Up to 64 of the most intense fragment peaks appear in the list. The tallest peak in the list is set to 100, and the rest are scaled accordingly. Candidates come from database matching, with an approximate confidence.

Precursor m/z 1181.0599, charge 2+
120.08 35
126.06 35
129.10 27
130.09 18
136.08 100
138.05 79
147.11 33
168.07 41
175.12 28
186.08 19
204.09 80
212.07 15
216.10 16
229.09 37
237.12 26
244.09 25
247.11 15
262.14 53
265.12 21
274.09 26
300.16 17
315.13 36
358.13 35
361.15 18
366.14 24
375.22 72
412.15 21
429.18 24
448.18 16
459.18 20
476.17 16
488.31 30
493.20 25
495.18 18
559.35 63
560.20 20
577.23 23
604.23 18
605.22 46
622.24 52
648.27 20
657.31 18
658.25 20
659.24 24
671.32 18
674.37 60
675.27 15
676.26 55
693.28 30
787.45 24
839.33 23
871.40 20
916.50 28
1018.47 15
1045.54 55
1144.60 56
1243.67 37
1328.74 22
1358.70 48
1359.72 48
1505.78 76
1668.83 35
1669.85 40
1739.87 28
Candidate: YTNNEAYFDVVEEIDAIIDK, probability 0.99
Elemental formula: C106H157N23O38
Calculated mass: 2360.1060 Da
Neutral mass: 2360.105 Da
Order not shown by the fragments: Y1-T2
Interpreted peaks: [(120.08, "Imm-F"), (129.10, "y1-H2O"), (130.09, "y1-NH3"), (136.08, "Imm-Y"), (147.11, "y1"), (216.10, "internal TN"), (229.09, "internal NN"), (237.12, "a2"), (244.09, "internal NE"), (247.11, "b2-H2O"), (262.14, "y2"), (265.12, "b2"), (300.16, "internal IDA"), (315.13, "internal NEA"), (361.15, "b3-H2O"), (375.22, "y3"), (429.18, "internal NNEA"), (459.18, "internal TNNE"), (476.17, "b4-NH3"), (488.31, "y4"), (493.20, "b4"), (559.35, "y5"), (604.23, "b5-H2O"), (605.22, "b5-NH3"), (622.24, "b5"), (674.37, "y6"), (675.27, "b6-H2O"), (676.26, "b6-NH3"), (693.28, "b6"), (787.45, "y7"), (839.33, "b7-NH3"), (916.50, "y8"), (1045.54, "y9"), (1144.60, "y10"), (1243.67, "y11"), (1358.70, "y12"), (1505.78, "y13"), (1668.83, "y14"), (1669.85, "y14 isotope"), (1739.87, "y15")]

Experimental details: Species of origin: Mus musculus. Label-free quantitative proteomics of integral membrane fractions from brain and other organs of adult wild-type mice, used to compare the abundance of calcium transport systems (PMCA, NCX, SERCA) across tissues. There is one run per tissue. Sample conditions: genotype: wild type; material: forebrain; extract: integral membrane fraction (carbonate-extracted); time: adult. The protease used was trypsin.